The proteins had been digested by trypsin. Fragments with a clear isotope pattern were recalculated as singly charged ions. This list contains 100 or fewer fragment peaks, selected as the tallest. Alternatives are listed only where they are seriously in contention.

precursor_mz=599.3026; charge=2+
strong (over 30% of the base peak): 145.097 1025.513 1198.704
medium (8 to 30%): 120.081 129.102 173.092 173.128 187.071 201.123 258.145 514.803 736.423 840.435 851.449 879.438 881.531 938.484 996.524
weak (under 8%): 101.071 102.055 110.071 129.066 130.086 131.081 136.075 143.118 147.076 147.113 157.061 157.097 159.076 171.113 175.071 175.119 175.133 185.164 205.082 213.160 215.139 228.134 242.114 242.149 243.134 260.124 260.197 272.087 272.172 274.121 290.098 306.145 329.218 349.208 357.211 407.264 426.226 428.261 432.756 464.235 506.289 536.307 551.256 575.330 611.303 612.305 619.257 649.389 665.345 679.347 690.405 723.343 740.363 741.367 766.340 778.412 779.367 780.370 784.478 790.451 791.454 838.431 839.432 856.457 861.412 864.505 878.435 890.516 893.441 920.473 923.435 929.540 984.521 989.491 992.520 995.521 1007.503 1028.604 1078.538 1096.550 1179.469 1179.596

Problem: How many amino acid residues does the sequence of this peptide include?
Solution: Residue count: 11.

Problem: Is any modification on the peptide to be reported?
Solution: No.

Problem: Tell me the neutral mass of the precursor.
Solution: 1196.591 Da [(m/z − 1.00728) × 2].

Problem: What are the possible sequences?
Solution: {"TASSDSIEFLK": "99%"}

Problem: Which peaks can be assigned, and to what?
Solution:
- y1, 147.113
- y2, 260.197
- y3, 407.264
- y4, 536.307
- y5, 649.389
- y6, 736.423
- y7, 851.449
- y7++, 426.226
- y8, 938.484
- y9, 1025.513
- y10, 1096.550
- b2, 173.092
- b3, 260.124
- y1-H2O, 129.102
- y1-NH3, 130.086
- y8-H2O, 920.473
- y9-H2O, 1007.503
- y10-H2O, 1078.538
- b3-H2O, 242.114
- a2, 145.097
- internal SSD-H2O, 272.087
- internal SSD, 290.098
- immonium E, 102.055
- immonium F, 120.081

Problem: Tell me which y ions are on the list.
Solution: y1, y2, y3, y4, y5, y6, y7, y8, y9 and y10.

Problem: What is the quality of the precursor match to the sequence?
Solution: Error -1.5 ppm vs. calculated m/z 599.3035.

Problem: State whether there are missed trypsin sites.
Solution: Missed cleavages: none.